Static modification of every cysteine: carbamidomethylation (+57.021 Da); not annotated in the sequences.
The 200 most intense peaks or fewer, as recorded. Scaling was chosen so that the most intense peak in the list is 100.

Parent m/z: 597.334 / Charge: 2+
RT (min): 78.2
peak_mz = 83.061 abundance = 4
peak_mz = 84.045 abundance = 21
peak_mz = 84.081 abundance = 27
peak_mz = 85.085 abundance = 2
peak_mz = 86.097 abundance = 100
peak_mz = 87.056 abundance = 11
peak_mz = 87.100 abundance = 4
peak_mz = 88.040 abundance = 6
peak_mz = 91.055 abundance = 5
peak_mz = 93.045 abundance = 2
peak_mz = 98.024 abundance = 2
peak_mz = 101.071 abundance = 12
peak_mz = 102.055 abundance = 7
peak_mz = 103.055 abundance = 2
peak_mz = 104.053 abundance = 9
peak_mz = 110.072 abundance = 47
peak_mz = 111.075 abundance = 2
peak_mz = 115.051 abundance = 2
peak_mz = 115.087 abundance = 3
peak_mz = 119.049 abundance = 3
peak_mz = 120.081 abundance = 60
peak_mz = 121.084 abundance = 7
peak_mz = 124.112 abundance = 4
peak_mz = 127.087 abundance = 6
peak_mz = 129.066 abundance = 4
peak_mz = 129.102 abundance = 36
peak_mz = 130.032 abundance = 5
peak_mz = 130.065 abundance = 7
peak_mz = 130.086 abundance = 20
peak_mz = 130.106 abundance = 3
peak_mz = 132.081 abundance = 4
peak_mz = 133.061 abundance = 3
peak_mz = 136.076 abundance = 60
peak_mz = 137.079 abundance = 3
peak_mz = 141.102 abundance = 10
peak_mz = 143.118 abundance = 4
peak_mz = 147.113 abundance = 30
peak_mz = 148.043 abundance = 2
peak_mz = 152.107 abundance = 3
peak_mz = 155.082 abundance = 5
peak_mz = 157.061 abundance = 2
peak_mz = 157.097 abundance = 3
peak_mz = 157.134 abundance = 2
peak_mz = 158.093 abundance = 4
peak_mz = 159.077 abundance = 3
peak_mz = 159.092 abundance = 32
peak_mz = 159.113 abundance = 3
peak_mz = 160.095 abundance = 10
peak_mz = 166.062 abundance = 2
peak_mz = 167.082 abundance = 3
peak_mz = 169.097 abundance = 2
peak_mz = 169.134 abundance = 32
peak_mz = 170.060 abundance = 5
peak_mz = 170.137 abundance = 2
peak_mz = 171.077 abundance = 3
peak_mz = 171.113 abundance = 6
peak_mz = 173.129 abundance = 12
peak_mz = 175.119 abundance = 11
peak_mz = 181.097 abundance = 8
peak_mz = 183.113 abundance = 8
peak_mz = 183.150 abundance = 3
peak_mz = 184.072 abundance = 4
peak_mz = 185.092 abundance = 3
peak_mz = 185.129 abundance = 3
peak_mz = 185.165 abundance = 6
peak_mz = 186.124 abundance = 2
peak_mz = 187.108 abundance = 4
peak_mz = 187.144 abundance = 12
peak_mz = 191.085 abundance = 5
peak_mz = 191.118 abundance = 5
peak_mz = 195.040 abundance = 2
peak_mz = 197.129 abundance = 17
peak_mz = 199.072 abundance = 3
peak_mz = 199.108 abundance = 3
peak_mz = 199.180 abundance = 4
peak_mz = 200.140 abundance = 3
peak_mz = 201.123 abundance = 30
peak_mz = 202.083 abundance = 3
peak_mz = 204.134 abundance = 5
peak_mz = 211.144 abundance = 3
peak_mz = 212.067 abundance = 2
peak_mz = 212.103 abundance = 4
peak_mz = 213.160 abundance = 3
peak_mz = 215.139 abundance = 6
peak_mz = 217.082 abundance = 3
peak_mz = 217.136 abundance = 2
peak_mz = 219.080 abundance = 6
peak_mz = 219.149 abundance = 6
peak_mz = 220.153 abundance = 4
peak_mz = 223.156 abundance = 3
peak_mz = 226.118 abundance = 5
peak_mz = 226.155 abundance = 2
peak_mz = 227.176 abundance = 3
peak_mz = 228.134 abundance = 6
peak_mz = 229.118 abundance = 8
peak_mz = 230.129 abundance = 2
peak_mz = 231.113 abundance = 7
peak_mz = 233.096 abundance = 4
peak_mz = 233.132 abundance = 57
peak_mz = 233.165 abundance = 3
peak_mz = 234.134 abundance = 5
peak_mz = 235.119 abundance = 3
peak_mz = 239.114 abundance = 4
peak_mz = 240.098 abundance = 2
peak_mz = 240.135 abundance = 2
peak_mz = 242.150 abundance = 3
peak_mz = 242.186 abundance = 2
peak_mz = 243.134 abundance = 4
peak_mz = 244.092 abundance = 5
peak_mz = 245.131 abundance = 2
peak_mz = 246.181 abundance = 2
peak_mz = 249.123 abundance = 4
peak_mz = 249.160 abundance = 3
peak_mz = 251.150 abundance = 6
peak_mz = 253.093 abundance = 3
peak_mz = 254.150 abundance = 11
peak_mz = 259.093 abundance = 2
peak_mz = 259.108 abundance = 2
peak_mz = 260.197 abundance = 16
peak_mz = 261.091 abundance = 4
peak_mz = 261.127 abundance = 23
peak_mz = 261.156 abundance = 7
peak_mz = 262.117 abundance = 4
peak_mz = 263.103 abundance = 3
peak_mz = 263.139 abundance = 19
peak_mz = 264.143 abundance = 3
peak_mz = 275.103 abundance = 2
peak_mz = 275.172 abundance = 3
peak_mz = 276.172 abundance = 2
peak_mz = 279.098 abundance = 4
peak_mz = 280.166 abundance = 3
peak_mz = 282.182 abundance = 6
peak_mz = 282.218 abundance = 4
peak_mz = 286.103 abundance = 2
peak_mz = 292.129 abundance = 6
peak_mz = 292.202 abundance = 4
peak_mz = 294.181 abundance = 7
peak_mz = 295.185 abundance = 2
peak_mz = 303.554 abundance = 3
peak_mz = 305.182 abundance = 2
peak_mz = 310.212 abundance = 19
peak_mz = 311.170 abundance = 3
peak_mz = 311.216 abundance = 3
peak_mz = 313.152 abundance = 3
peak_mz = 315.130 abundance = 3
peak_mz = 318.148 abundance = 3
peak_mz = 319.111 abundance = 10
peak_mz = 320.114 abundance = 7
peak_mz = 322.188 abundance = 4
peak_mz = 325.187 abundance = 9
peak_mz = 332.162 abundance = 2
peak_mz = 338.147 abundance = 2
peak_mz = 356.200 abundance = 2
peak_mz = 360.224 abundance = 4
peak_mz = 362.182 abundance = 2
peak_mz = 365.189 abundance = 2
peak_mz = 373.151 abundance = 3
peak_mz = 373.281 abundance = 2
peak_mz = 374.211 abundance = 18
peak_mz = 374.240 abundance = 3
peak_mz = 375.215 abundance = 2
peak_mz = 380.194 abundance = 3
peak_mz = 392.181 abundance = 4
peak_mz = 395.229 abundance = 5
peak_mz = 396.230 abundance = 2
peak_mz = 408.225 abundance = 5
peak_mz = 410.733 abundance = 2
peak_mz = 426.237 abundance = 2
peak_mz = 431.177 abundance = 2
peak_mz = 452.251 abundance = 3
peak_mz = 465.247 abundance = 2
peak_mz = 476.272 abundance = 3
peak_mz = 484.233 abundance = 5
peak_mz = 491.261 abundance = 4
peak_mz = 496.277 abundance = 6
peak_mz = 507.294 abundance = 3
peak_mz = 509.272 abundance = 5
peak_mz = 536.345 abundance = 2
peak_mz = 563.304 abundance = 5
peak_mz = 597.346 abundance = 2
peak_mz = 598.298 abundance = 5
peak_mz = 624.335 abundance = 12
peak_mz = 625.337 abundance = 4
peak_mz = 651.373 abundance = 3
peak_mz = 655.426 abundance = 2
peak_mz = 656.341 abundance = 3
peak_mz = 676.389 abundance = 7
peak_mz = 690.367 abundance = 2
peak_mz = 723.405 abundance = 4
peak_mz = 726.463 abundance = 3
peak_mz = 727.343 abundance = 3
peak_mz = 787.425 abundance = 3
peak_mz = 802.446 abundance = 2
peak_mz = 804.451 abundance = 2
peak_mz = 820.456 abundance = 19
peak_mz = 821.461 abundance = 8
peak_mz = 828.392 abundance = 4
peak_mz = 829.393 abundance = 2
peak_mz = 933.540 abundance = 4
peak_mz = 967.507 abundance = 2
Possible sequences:
* M[Oxidation]ILPVGATTFK: confident, 99%
Mods: oxidation on M1
Calculated mass: 1192.6526 Da
Explained intensity: 39%
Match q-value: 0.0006
Neutral mass: 1192.653 Da
Order not fixed by the main ion series: M1-I2, G6-A7
Ion assignments: 147.113 is y1, 294.181 is y2, 395.229 is y3, 496.277 is y4, 624.335 is y6, 723.405 is y7, 820.456 is y8, 410.733 is y8 2+, 933.540 is y9, 261.127 is b2, 374.211 is b3, 129.102 is y1-H2O, 130.086 is y1-NH3, 276.172 is y2-H2O, 802.446 is y8-H2O, 197.129 is b2-CH4SO, 310.212 is b3-CH4SO, 356.200 is b3-H2O, 233.132 is a2, 228.134 is internal VGA, 254.150 is internal PVG, 325.187 is internal PVGA, 426.237 is internal PVGAT, 84.081 is immonium K-NH3, 86.097 is immonium L/I, 104.053 is immonium M, 120.081 is immonium F, 85.085 is immonium K-NH3 isotope, 87.100 is immonium L/I isotope, 121.084 is immonium F isotope, 234.134 is a2 isotope, 295.185 is y2 isotope, 311.216 is b3-CH4SO isotope, 375.215 is b3 isotope, 396.230 is y3 isotope, 625.337 is y6 isotope, 821.461 is y8 isotope

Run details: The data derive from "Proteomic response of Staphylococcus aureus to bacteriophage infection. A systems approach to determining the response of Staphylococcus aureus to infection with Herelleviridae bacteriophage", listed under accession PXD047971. Sample source (organism): Staphylococcus aureus. Digestion of the proteins employed trypsin. The mass spectrometer used for acquisition was Q Exactive HF.